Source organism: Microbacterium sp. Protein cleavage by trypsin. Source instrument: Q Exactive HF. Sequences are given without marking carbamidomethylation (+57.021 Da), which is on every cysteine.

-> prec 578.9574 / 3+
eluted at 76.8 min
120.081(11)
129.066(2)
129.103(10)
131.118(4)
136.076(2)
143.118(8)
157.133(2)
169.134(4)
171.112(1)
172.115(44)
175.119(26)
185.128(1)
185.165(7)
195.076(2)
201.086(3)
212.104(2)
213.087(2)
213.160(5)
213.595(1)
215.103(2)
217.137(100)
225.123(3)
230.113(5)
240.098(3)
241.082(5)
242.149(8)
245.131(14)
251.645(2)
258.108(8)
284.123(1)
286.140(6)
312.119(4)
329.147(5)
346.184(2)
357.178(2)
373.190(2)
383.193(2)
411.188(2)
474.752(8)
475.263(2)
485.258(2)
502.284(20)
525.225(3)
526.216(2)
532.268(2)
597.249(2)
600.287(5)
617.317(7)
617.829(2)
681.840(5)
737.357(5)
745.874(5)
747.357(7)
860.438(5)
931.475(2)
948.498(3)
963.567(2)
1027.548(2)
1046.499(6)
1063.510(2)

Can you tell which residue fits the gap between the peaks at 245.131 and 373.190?
For a gap of 128.059, the match is glutamine (Q), with residue mass 128.059.

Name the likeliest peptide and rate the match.
MLQEAVDALFDNGRR
ID confidence: high, 99%

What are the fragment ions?
120.08 -> Imm-F; 143.12 -> int AV-CO; 157.13 -> int AL-CO; 171.11 -> int AV; 175.12 -> y1; 185.13 -> int AL; 201.09 -> int EA; 215.10 -> int VD; 217.14 -> a2; 230.11 -> int QE-CO; 240.10 -> int QE-H2O; 242.15 -> int LQ; 245.13 -> b2; 251.65 -> y4²⁺; 258.11 -> int QE; 286.14 -> int AVD; 329.15 -> int QEA; 357.18 -> int AVDA; 373.19 -> b3; 474.75 -> y8²⁺; 485.26 -> y4-NH3; 502.28 -> y4; 532.27 -> y9²⁺; 600.29 -> y5-NH3; 617.32 -> y5; 681.84 -> y12²⁺; 737.36 -> y13-NH3²⁺; 745.87 -> y13²⁺; 747.36 -> y6-NH3; 860.44 -> y7-NH3; 931.48 -> y8-NH3; 948.50 -> y8; 1046.50 -> y9-NH3

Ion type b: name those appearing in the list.
b2 and b3.

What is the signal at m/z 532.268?
m/z 532.268 is due to y9²⁺, that is, the last 9 residues (DALFDNGRR), charge 2+.

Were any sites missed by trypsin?
Missed after R14; count 1.